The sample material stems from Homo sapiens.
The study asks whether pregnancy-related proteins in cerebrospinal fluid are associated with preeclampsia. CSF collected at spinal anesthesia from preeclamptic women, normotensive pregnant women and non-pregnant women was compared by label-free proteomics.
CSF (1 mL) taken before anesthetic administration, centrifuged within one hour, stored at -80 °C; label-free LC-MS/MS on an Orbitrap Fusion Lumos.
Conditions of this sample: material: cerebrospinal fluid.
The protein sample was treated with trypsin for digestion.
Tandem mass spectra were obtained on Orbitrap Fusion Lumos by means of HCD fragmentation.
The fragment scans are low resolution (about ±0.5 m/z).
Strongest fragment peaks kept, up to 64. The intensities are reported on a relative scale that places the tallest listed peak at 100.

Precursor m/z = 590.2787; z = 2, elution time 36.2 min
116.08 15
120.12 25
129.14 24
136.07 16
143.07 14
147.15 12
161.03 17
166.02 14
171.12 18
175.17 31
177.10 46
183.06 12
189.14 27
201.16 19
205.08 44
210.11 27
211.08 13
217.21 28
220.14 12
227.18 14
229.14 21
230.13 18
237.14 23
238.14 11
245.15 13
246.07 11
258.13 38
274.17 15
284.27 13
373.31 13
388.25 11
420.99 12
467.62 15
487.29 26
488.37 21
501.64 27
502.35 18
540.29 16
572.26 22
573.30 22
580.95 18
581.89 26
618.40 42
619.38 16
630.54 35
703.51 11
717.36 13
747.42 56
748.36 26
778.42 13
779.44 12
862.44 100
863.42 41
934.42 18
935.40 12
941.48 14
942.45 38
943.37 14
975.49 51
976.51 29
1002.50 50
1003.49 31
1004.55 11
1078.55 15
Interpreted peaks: 175.17 (y1 +R) | 274.17 (y2 +V) | 373.31 (y3 +V) | 487.29 (y4 +N) | 618.40 (y5 +M) | 747.42 (y6 +E) | 862.44 (y7 +D) | 975.49 (y8 +L) | 1078.55 (y9 +C) | 205.08 (b2 +TC) | 177.10 (a2) | 619.38 (y5 isotope) | 748.36 (y6 isotope) | 863.42 (y7 isotope) | 976.51 (y8 isotope)
Sequences that fit:
#1 TCLDEMNVVR [very high]
PTMs: none
Chemical formula: C47H82N14O17S2
Precursor error: +0.4 ppm
Matched intensity: 37%
Cleavages seen: 9 of 9
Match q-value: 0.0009
Organism: Homo sapiens
Precursor neutral mass: 1178.543 Da